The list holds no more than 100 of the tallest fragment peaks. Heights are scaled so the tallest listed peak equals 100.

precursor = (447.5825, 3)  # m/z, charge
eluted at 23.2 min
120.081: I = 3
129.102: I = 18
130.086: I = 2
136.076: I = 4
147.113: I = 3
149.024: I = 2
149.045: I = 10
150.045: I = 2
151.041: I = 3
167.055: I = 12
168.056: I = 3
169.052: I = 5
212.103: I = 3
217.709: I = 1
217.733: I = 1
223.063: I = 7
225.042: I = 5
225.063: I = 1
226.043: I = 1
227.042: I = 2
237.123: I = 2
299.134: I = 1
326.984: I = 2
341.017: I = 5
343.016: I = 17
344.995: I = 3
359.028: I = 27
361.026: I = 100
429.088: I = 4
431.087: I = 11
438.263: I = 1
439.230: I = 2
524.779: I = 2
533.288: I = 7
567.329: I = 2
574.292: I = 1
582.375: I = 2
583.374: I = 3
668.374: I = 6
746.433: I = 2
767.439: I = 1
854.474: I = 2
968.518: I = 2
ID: FKPNSVTYRTK (90%)
PTMs: none
Formula: C61H97N17O17
Theoretical neutral mass: 1339.7248 Da
Mass error: +0.6 ppm
Matched intensity: 18%
Neutral mass: 1339.726 Da
Order taken from the database: F1-K2, Y8-T10
Fragment assignments:
m/z 120.081: immonium F
m/z 129.102: y1-H2O
m/z 130.086: y1-NH3
m/z 136.076: immonium Y
m/z 147.113: y1
m/z 524.779: y9-NH3 2+
m/z 533.288: y9 2+
m/z 567.329: y4
m/z 668.374: y5
m/z 767.439: y6
m/z 854.474: y7
m/z 968.518: y8

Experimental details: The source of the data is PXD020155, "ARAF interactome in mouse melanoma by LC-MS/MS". In terms of species, the sample is from Mus musculus. Sample details: strain: NRAS-mutated mouse melanoma cells; material: cultured melanoma cells; medium: HAM F-12 with 10% fetal bovine serum; extract: anti-ARAF immunoprecipitation, on-bead tryptic digest. Protease used: trypsin. How were the spectra acquired? On Q Exactive HF-X, using HCD.